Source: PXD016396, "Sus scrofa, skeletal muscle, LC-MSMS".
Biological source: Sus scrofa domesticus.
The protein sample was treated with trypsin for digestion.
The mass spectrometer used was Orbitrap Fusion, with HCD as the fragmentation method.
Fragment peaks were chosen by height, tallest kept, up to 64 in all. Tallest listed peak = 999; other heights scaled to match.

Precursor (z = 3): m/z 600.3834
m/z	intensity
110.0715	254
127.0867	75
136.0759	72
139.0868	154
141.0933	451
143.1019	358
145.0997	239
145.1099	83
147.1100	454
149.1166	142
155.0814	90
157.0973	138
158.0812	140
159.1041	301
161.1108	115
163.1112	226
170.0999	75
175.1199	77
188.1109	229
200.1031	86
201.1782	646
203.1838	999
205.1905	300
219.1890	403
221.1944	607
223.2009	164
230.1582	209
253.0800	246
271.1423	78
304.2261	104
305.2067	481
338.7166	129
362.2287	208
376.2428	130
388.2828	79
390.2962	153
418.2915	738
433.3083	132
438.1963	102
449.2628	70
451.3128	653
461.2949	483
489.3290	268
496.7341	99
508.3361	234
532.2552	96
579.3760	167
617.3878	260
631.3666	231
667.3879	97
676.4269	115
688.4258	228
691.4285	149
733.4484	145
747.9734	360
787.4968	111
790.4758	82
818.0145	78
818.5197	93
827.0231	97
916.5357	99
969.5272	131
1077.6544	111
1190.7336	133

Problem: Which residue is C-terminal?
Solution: K (lysine).

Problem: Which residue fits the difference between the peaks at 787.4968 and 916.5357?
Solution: With a residue mass of 129.0426, glutamate (E) matches the gap of 129.0389.

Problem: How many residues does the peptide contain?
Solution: 8 amino acid residues.

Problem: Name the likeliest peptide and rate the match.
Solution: (itraq8)-IAQAVEK(itraq8)K(itraq8)
P(correct): 99%

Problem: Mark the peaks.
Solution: 390.2962 [a1], 418.2915 [b1], 451.3128 [y1], 489.3290 [b2], 617.3878 [b3], 688.4258 [b4], 691.4285 [y7^2], 787.4968 [b5], 916.5357 [b6]

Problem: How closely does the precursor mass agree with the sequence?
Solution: Error in ppm: -8.9 (calculated m/z 600.3888).

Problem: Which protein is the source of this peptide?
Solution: Beta-enolase (ENO3, Q1KYT0), residues 328 to 335 (shared; other genes: 5).

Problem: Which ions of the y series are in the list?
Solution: y1 and y7.

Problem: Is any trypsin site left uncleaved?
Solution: 1 left uncut: after K7.